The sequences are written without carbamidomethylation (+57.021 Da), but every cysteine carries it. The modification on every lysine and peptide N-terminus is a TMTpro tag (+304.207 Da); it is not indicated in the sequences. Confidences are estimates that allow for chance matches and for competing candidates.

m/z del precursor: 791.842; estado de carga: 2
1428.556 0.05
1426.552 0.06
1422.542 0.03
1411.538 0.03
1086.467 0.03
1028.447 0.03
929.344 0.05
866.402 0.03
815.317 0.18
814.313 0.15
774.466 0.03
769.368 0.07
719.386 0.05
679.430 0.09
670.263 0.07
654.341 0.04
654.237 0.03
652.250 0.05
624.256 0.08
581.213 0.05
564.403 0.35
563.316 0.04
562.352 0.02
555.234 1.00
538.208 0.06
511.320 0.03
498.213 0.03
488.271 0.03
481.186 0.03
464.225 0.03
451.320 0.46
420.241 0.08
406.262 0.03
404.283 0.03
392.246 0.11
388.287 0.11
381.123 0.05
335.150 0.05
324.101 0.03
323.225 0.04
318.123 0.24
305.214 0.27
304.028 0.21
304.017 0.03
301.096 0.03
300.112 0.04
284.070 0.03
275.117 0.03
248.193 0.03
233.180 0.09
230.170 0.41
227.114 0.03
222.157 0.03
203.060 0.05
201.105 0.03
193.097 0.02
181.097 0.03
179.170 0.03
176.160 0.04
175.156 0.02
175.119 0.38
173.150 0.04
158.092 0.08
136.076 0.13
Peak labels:
175.119	y1
335.150	y2
498.213	y3
555.234	y4
670.263	y5
814.313	y7
929.344	y8
392.246	b1
654.341	b3
769.368	b4
1028.447	b7
158.092	y1-NH3
318.123	y2-NH3
481.186	y3-NH3
538.208	y4-NH3
511.320	a2
324.101	int. YC
381.123	int. GYC
136.076	imm(Y)
305.214	cleaved tag
Proposed peptide: SFDDSGN[+0.9840]GYCR, probability 0.99
Mods: deamidation on N7
Elemental formula: C59[13C]7H96N16[15N]2O25S
Calculated mass: 1581.6690 Da
Matched intensity: 48%
Neutral mass: 1581.669 Da
Stretches of unproven order: F2-D3, S5-G6

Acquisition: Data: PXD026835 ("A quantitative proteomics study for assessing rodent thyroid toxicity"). Sample source (organism): Rattus norvegicus. Male Wistar rats were fed the direct thyroid toxicant propylthiouracil or the indirect toxicant phenytoin at two doses for 2 or 4 weeks, or 4 weeks plus 2 weeks recovery, with vehicle-diet controls, to study thyroid toxicity by multi-omics. Liver and thyroid proteomes were measured in TMTpro 16-plex mixes, each combining treatment groups, controls and a pooled reference. The runs here are the two fractions of one liver TMT mix. Conditions of this sample: strain: Wistar (RjHan:WI), male; material: liver; fraction: 2. Peptides were generated by digestion with trypsin. Fragmentation was carried out by HCD, with Q Exactive HF as the instrument.